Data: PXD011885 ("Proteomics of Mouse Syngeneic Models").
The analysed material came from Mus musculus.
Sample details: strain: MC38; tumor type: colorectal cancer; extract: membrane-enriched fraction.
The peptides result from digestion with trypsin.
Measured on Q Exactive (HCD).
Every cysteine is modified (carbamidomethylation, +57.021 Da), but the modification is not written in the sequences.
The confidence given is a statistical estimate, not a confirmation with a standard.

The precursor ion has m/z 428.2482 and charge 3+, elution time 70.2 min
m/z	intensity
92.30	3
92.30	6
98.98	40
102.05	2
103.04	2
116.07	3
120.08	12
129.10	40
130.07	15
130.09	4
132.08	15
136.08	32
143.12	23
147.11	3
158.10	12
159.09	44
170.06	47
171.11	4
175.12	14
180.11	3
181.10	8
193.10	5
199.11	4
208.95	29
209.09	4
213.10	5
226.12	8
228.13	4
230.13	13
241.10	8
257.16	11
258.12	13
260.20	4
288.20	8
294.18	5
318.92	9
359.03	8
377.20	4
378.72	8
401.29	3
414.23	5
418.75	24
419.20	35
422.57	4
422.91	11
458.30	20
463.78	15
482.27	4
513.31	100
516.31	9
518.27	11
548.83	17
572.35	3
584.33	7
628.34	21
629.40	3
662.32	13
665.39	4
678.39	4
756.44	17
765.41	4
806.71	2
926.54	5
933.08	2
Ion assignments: 175.12 y(1) +R, 288.20 y(2) +I, 513.31 y(4) +PQ, 257.16 y(4)^2, 628.34 y(5) +D, 756.44 y(6) +K, 378.72 y(6)^2, 926.54 y(8) +GI, 463.78 y(8)^2, 548.83 y(10)^2 +AV, 258.12 b(2) +WA, 377.20 b(7)-17^2, 230.13 a(2), 422.57 parent-17^3, 228.13 AVG internal, 414.23 GIKD internal, 159.09 W immonium
Interpretation: WAVGIKDPQIR 99%
Modified residues: none
Elemental formula: C59H95N17O15
Theoretical neutral mass: 1281.7194 Da
Precursor error: +2.7 ppm
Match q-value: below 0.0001
Source protein: Lysine-specific demethylase 2A (Kdm2a, P59997)
Protein's organism: Mus musculus
Neutral mass: 1281.723 Da
Residues whose order the peaks leave open: G4-I5, P8-Q9